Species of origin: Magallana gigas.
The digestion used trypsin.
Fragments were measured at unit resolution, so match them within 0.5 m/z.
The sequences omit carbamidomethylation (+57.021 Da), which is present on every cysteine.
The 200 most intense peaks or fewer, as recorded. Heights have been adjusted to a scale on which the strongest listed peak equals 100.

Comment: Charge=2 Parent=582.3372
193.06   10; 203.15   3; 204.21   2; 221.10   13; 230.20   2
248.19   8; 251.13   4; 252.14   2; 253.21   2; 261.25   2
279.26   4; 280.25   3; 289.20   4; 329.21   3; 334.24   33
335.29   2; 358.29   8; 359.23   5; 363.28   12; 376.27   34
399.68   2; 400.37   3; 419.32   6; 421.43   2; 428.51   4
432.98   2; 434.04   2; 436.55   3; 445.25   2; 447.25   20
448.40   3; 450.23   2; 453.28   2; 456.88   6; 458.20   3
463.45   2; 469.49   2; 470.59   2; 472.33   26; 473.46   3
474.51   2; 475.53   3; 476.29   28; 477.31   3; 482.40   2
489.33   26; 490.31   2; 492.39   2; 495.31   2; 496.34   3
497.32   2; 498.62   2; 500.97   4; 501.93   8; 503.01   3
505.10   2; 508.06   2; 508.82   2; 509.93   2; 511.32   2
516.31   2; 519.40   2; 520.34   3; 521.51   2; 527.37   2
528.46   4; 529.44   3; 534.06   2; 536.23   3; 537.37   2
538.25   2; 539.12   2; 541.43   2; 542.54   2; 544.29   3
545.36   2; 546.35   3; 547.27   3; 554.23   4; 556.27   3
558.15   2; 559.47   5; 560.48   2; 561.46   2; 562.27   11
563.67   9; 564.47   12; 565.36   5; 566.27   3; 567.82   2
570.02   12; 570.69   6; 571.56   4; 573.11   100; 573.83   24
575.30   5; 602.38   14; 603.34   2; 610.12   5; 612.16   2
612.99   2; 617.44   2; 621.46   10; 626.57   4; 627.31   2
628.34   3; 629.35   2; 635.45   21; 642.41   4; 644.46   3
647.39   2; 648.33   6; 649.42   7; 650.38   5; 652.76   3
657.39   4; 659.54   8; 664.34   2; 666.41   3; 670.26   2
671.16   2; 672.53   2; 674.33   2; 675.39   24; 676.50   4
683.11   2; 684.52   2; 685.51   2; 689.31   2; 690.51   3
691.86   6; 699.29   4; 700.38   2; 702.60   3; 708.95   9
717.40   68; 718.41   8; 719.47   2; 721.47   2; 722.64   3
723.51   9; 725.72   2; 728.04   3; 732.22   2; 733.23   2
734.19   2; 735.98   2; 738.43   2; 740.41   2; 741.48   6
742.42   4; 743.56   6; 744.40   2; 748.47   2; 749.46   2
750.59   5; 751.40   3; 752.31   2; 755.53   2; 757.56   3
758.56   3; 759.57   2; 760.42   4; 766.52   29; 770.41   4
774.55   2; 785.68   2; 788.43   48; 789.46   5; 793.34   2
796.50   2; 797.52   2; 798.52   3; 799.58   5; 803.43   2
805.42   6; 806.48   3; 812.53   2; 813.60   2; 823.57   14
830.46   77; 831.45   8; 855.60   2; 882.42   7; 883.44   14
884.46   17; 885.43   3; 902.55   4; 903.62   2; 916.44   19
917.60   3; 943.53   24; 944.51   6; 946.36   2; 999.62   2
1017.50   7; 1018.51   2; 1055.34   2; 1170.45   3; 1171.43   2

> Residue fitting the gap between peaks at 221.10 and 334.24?
The gap equals 113.14 and corresponds to leucine or isoleucine (L/I), which has a residue mass of 113.08.

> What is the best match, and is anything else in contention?
* GYLLDLLQTK - 99%

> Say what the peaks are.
[(193.06, "a2"), (203.15, "b2-H2O"), (221.10, "b2"), (248.19, "y2"), (334.24, "b3"), (376.27, "y3"), (447.25, "b4"), (448.40, "b4 isotope"), (472.33, "y8^2 or y4-NH3"), (489.33, "y4"), (490.31, "y4 isotope"), (544.29, "b5-H2O"), (562.27, "b5"), (573.11, "p-H2O^2"), (602.38, "y5"), (603.34, "y5 isotope"), (657.39, "b6-H2O"), (675.39, "b6"), (676.50, "b6 isotope"), (717.40, "y6"), (718.41, "y6 isotope"), (770.41, "b7-H2O"), (788.43, "b7"), (789.46, "b7 isotope"), (830.46, "y7"), (831.45, "y7 isotope"), (916.44, "b8"), (917.60, "b8 isotope"), (943.53, "y8"), (944.51, "y8 isotope"), (1017.50, "b9"), (1018.51, "b9 isotope")]

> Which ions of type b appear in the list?
b2, b3, b4, b5, b6, b7, b8 and b9.

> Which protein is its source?
Cilia- and flagella-associated protein 251 (A0A8W8K1Y8), residues 867 to 876; number of other genes with the same peptide: 2.